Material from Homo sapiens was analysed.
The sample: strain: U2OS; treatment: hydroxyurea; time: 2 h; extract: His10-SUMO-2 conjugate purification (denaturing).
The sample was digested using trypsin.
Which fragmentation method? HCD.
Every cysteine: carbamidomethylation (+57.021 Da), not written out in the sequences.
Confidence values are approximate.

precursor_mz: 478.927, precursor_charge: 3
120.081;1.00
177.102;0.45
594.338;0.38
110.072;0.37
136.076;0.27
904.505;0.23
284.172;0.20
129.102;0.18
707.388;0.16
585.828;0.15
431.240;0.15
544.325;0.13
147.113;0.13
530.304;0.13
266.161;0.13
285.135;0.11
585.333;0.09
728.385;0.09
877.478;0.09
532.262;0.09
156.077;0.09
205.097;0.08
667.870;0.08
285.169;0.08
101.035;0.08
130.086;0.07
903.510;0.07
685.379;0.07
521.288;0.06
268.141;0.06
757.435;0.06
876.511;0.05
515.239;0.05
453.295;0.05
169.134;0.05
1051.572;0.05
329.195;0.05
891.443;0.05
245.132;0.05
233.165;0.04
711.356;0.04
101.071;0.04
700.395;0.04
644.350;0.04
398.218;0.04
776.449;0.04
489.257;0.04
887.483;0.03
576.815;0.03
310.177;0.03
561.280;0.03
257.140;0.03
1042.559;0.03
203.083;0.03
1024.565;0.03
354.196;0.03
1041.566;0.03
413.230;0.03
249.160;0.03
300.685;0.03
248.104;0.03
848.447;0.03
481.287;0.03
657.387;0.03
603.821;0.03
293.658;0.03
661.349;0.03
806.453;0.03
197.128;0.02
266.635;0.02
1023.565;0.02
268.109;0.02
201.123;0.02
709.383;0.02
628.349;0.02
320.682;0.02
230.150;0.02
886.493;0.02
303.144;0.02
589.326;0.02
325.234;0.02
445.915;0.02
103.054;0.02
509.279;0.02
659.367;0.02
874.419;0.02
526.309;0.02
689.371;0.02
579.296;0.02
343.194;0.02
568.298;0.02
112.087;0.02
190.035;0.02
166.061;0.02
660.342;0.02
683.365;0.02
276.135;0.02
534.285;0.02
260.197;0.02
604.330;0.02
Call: (carb)-GFQRPVYLFHK
Estimated probability: 99%
Mods: carbamylation on the N-terminus
Elemental formula: C69H99N19O15
Calculated mass: 1433.7568 Da
Intensity explained: 64%
Precursor neutral mass: 1433.759 Da
Identified fragments: 101.04 -> b1 | 101.07 -> immonium Q | 110.07 -> immonium H | 112.09 -> immonium R-NH3 | 120.08 -> immonium F | 129.10 -> y1-H2O | 130.09 -> y1-NH3 | 136.08 -> immonium Y | 147.11 -> y1 | 169.13 -> PV-CO internal | 197.13 -> PV internal | 248.10 -> b2 | 257.14 -> FH-CO internal | 266.16 -> y2-H2O | 266.64 -> b4++ | 276.14 -> FQ internal | 284.17 -> y2 | 285.14 -> FH internal | 285.17 -> QR internal | 354.20 -> y5++ | 398.22 -> LFH internal | 413.23 -> y3-H2O | 431.24 -> y3 | 481.29 -> QRPV internal | 515.24 -> b4-NH3 | 530.30 -> y8++ | 532.26 -> b4 | 544.33 -> y4 | 561.28 -> YLFH internal | 585.83 -> y9-NH3++ | 594.34 -> y9++ | 667.87 -> y10++ | 707.39 -> y5 | 711.36 -> b6-NH3 | 728.39 -> b6 | 806.45 -> y6 | 874.42 -> b7-NH3 | 891.44 -> b7 | 903.51 -> y7